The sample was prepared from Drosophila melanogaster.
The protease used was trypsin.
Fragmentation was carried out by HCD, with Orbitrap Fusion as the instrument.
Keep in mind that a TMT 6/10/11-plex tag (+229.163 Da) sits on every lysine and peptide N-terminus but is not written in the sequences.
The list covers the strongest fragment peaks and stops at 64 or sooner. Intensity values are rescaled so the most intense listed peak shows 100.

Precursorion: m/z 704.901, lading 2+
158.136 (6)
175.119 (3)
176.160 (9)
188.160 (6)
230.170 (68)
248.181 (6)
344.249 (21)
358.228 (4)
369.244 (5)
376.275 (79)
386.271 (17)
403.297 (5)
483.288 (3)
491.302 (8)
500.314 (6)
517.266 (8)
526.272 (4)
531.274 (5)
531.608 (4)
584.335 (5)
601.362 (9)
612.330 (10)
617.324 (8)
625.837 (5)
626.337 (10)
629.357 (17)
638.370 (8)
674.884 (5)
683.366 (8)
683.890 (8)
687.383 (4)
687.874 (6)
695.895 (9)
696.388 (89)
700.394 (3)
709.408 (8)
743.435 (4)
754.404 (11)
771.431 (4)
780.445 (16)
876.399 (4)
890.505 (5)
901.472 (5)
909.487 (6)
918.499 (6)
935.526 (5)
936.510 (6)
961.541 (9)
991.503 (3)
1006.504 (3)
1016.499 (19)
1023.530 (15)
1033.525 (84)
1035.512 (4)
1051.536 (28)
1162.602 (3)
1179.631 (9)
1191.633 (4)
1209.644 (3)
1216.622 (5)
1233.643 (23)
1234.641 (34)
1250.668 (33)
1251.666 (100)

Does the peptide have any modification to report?
No, nothing to report.

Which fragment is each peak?
m/z 376.275: y1+ +K
m/z 491.302: y2+ +D
m/z 638.370: y3+ +F
m/z 709.408: y4+ +A
m/z 780.445: y5+ +A
m/z 909.487: y6+ +E
m/z 1023.530: y7+ +N
m/z 386.271: b1+ +R
m/z 500.314: b2+ +N
m/z 629.357: b3+ +E
m/z 700.394: b4+ +A
m/z 771.431: b5+ +A
m/z 918.499: b6+ +F
m/z 1033.525: b7+ +D
m/z 517.266: b7++
m/z 1006.504: y7-NH3+
m/z 483.288: b2-NH3+
m/z 612.330: b3-NH3+
m/z 683.366: b4-NH3+
m/z 754.404: b5-NH3+
m/z 901.472: b6-NH3+
m/z 1016.499: b7-NH3+
m/z 601.362: a3+
m/z 743.435: a5+
m/z 890.505: a6+
m/z 695.895: parent-H2O++
m/z 696.388: parent-NH3++
m/z 230.170: whole tag

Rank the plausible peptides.
RNEAAFDK (99%)

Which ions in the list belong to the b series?
b1, b2, b3, b4, b5, b6 and b7.

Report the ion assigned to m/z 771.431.
The identity of the m/z 771.431 peak is b5+: the first 5 residues (RNEAA), charge 1+.